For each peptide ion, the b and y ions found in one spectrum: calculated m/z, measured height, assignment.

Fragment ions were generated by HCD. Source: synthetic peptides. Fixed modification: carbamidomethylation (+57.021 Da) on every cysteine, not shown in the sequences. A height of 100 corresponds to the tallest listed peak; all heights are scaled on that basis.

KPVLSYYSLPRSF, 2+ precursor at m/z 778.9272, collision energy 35
- 166.086,3.9 [y_1+]
- 226.155,42.5 [b_2+]
- 253.118,2.7 [y_2+]
- 325.223,50.6 [b_3+]
- 409.219,3.5 [y_3+]
- 438.307,47.3 [b_4+]
- 506.272,46.9 [y_4+]
- 525.340,13.3 [b_5+]
- 619.356,16.0 [y_5+]
- 688.403,9.9 [b_6+]
- 696.388,5.6 [b_12++]
- 706.388,43.7 [y_6+]
- 714.880,7.7 [y_12++]
- 851.466,4.6 [b_7+]
- 869.452,55.1 [y_7+]
- 938.498,3.0 [b_8+]
- 1032.515,46.7 [y_8+]
- 1051.582,5.0 [b_9+]
- 1119.547,100.0 [y_9+]
- 1232.631,79.9 [y_10+]
- 1331.699,29.8 [y_11+]
- 1428.752,35.6 [y_12+]

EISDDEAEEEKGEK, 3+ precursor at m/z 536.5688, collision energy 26
- 147.113,1.8 [y_1+]
- 231.140,0.4 [y_4++]
- 243.134,4.9 [b_2+]
- 276.155,0.3 [y_2+]
- 295.661,0.6 [y_5++]
- 330.166,0.2 [b_3+]
- 333.177,1.9 [y_3+]
- 360.182,1.3 [y_6++]
- 424.703,2.0 [y_7++]
- 460.222,10.4 [y_8++]
- 524.743,8.8 [y_9++]
- 582.257,30.2 [y_10++]
- 590.314,1.2 [y_5+]
- 639.770,28.5 [y_11++]
- 683.286,100.0 [y_12++]
- 689.262,0.2 [b_6+]
- 719.357,1.7 [y_6+]
- 739.828,1.3 [y_13++]
- 848.400,1.8 [y_7+]
- 919.437,1.7 [y_8+]
- 1048.479,0.3 [y_9+]
- 1163.506,0.3 [y_10+]

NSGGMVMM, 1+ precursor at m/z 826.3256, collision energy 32
- 150.058,4.6 [y_1+]
- 202.082,35.5 [b_2+]
- 259.104,13.5 [b_3+]
- 281.099,20.6 [y_2+]
- 316.125,100.0 [b_4+]
- 380.167,3.6 [y_3+]
- 447.166,51.7 [b_5+]
- 511.208,10.9 [y_4+]
- 546.234,17.6 [b_6+]

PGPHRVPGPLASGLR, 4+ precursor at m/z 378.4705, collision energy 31
- 155.081,3.4 [b_2+]
- 175.119,21.8 [y_1+]
- 216.632,3.0 [y_4++]
- 252.134,0.6 [b_3+]
- 266.817,1.4 [b_8+++]
- 273.151,1.9 [b_5++]
- 288.203,28.8 [y_2+]
- 299.168,0.5 [b_9+++]
- 308.692,2.7 [y_6++]
- 322.685,12.9 [b_6++]
- 345.224,17.5 [y_3+]
- 357.219,2.5 [y_7++]
- 371.211,4.2 [b_7++]
- 385.730,13.0 [y_8++]
- 399.722,100.0 [b_8++]
- 432.257,33.6 [y_4+]
- 434.256,6.5 [y_9++]
- 448.248,19.6 [b_9++]
- 503.294,25.8 [y_5+]
- 504.791,14.7 [b_10++]
- 540.309,3.6 [b_11++]
- 545.294,1.5 [b_5+]
- 616.378,3.7 [y_6+]
- 798.437,5.1 [b_8+]

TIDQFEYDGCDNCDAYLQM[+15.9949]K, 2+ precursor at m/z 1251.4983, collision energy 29
- 147.113,4.0 [y_1+]
- 215.139,42.3 [b_2+]
- 294.148,60.7 [y_2+]
- 330.166,24.2 [b_3+]
- 422.207,51.9 [y_3+]
- 458.225,36.0 [b_4+]
- 535.291,100.0 [y_4+]
- 605.293,39.0 [b_5+]
- 698.354,70.5 [y_5+]
- 734.336,24.1 [b_6+]
- 769.391,44.5 [y_6+]
- 884.418,24.5 [y_7+]
- 884.834,6.2 [y_14++]
- 897.399,5.5 [b_7+]
- 1012.426,15.1 [b_8+]
- 1022.890,5.0 [y_16++]
- 1044.449,22.3 [y_8+]
- 1144.432,4.4 [y_18++]
- 1158.492,27.2 [y_9+]
- 1273.519,28.1 [y_10+]
- 1433.549,15.5 [y_11+]
- 1490.571,69.0 [y_12+]
- 1605.598,51.9 [y_13+]
- 1768.661,40.6 [y_14+]
- 1897.704,17.6 [y_15+]

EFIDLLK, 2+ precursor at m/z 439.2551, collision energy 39
- 147.113,91.4 [y_1+]
- 260.197,100.0 [y_2+]
- 277.118,4.9 [b_2+]
- 373.281,35.4 [y_3+]
- 488.308,61.7 [y_4+]
- 601.392,22.6 [y_5+]
- 748.460,0.8 [y_6+]

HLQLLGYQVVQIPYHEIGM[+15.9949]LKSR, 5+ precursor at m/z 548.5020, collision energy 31
- 175.119,8.1 [y_1+]
- 251.150,13.6 [b_2+]
- 262.151,2.2 [y_2+]
- 331.703,2.1 [b_6++]
- 354.197,3.5 [y_6++]
- 362.862,2.2 [y_9+++]
- 379.209,18.0 [b_3+]
- 390.246,4.2 [y_3+]
- 413.235,5.1 [b_7++]
- 449.568,17.9 [y_11+++]
- 475.260,10.8 [y_8++]
- 477.264,3.1 [b_8++]
- 487.262,8.8 [y_12+++]
- 492.293,43.6 [b_4+]
- 503.330,3.6 [y_4+]
- 543.790,20.8 [y_9++]
- 562.971,5.7 [y_14+++]
- 605.377,20.0 [b_5+]
- 625.322,9.7 [y_10++]
- 650.365,3.0 [y_5+]
- 662.398,66.2 [b_6+]
- 673.848,100.0 [y_11++]
- 707.387,10.1 [y_6+]
- 730.390,37.5 [y_12++]
- 787.431,5.0 [y_20+++]
- 794.419,12.8 [y_13++]
- 820.471,7.0 [y_7+]
- 825.462,12.9 [b_7+]
- 826.451,6.5 [b_21+++]
- 843.953,13.1 [y_14++]
- 893.488,6.0 [y_15++]
- 949.514,15.6 [y_8+]
- 953.520,12.8 [b_8+]
- 1086.572,4.1 [y_9+]
- 1282.688,4.8 [b_22++]
- 1346.688,6.2 [y_11+]

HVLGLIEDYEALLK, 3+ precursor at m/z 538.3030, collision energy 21
- 147.113,8.2 [y_1+]
- 237.135,2.8 [b_2+]
- 260.197,8.9 [y_2+]
- 260.666,1.2 [b_5++]
- 287.184,0.1 [y_5++]
- 317.208,10.3 [b_6++]
- 350.219,1.2 [b_3+]
- 368.716,6.8 [y_6++]
- 373.281,5.3 [y_3+]
- 381.729,9.2 [b_7++]
- 407.240,5.7 [b_4+]
- 426.229,6.2 [y_7++]
- 439.243,2.4 [b_8++]
- 444.318,11.2 [y_4+]
- 490.750,10.1 [y_8++]
- 520.324,100.0 [b_5+]
- 520.774,1.9 [b_9++]
- 547.292,7.7 [y_9++]
- 573.361,16.8 [y_5+]
- 585.295,3.1 [b_10++]
- 603.834,0.1 [y_10++]
- 620.814,3.9 [b_11++]
- 633.408,43.9 [b_6+]
- 677.356,1.6 [b_12++]
- 688.887,0.1 [y_12++]
- 733.898,0.3 [b_13++]
- 736.424,13.7 [y_6+]
- 738.421,0.4 [y_13++]
- 762.451,5.0 [b_7+]
- 851.451,30.0 [y_7+]
- 877.478,6.8 [b_8+]
- 980.494,25.1 [y_8+]
- 1040.541,0.6 [b_9+]
- 1093.578,0.5 [y_9+]
- 1169.584,0.2 [b_10+]
- 1240.621,1.3 [b_11+]
- 1353.705,0.5 [b_12+]

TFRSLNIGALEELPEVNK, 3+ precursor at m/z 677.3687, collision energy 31
- 147.113,8.4 [y_1+]
- 249.123,1.7 [b_2+]
- 261.156,20.7 [y_2+]
- 293.663,10.3 [y_5++]
- 350.205,2.4 [y_6++]
- 405.224,2.5 [b_3+]
- 416.737,1.2 [b_7++]
- 445.248,9.2 [b_8++]
- 480.767,16.8 [b_9++]
- 489.267,4.6 [y_4+]
- 537.309,6.3 [b_10++]
- 571.309,2.3 [y_10++]
- 586.320,100.0 [y_5+]
- 601.830,6.2 [b_11++]
- 605.341,5.0 [b_5+]
- 666.351,4.8 [b_12++]
- 699.404,26.3 [y_6+]
- 719.383,21.1 [b_6+]
- 722.893,1.8 [b_13++]
- 813.441,1.8 [y_15++]
- 828.446,35.2 [y_7+]
- 832.468,10.7 [b_7+]
- 889.489,17.8 [b_8+]
- 957.489,34.5 [y_8+]
- 960.526,59.0 [b_9+]
- 1070.573,8.9 [y_9+]
- 1073.610,11.0 [b_10+]
- 1141.610,3.7 [y_10+]
- 1198.631,2.5 [y_11+]
- 1202.653,4.3 [b_11+]
- 1331.695,7.0 [b_12+]
- 1444.779,1.9 [b_13+]

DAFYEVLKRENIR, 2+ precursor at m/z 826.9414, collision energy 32
- 175.119,37.2 [y_1+]
- 187.071,6.5 [b_2+]
- 288.203,9.8 [y_2+]
- 334.140,22.6 [b_3+]
- 402.246,12.6 [y_3+]
- 408.246,2.5 [y_6++]
- 464.788,2.0 [y_7++]
- 497.203,5.8 [b_4+]
- 514.322,22.8 [y_8++]
- 531.289,12.7 [y_4+]
- 578.844,2.7 [y_9++]
- 626.246,8.8 [b_5+]
- 660.375,5.7 [y_10++]
- 683.344,1.7 [b_11++]
- 687.390,2.9 [y_5+]
- 733.909,7.0 [y_11++]
- 769.428,100.0 [y_12++]
- 815.485,2.7 [y_6+]
- 838.398,2.1 [b_7+]
- 928.569,2.0 [y_7+]
- 1027.637,1.7 [y_8+]
- 1122.594,3.3 [b_9+]
- 1156.680,1.5 [y_9+]
- 1251.637,2.8 [b_10+]
- 1365.680,2.1 [b_11+]
- 1478.764,1.3 [b_12+]